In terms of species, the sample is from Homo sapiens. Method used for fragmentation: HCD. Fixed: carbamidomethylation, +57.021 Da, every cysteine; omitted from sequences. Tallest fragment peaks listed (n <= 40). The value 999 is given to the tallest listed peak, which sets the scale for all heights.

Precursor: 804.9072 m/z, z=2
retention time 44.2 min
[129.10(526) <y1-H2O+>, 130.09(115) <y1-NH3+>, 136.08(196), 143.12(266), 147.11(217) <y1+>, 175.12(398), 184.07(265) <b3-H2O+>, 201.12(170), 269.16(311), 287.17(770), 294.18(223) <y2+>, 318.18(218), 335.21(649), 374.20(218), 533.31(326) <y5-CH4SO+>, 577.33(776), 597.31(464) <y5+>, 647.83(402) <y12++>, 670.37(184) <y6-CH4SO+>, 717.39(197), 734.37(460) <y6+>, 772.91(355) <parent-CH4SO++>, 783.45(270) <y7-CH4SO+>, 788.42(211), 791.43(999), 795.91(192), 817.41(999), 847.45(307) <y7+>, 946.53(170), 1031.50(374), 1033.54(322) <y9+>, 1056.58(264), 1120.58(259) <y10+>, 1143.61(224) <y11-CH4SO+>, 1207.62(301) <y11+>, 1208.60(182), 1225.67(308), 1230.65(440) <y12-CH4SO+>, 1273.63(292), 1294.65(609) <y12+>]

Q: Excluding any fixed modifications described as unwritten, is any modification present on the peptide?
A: Yes, it is modified: oxidation on M13.

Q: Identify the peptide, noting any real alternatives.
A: GSGISSSSVLHGM[Oxidation]VFK
Confidence: almost certain, 99%

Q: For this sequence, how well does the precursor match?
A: From the calculated m/z, 804.9061, an error of +1.3 ppm follows.

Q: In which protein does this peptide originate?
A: T-complex protein 1 subunit theta (CCT8, P50990), residues 209 to 224.